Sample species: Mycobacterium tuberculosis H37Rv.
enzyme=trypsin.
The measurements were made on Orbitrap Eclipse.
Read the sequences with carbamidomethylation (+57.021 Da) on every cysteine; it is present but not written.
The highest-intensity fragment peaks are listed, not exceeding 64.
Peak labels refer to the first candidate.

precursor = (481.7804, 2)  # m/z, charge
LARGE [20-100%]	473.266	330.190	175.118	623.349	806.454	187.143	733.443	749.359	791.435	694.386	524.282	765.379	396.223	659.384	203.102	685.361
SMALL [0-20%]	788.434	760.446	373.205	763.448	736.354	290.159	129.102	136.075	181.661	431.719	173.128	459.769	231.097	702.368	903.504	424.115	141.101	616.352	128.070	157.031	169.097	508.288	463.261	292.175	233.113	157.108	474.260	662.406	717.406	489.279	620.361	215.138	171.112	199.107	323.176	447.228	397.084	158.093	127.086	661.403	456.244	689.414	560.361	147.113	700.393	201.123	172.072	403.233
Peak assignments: y1 = 175.118, y5 = 489.279, y7 = 659.384, y7++ = 330.190, y8 = 806.454, b6 = 616.352, b7 = 717.406, b8 = 788.434, y1-H2O = 157.108, y1-NH3 = 158.093, a8 = 760.446, precursor-NH3++ = 473.266
What it could be:
1. RFGLAATAR | 0.99
Modifications: none | Formula: C42H71N15O11 | Monoisotopic mass: 961.5457 Da | Precursor error: +0.5 ppm | Intensity explained: 33% | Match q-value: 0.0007 | Source protein: Probable cysteine desulfurase (csd, P9WQ69) | Protein positions: 380-388 | Observed mass: 961.546 Da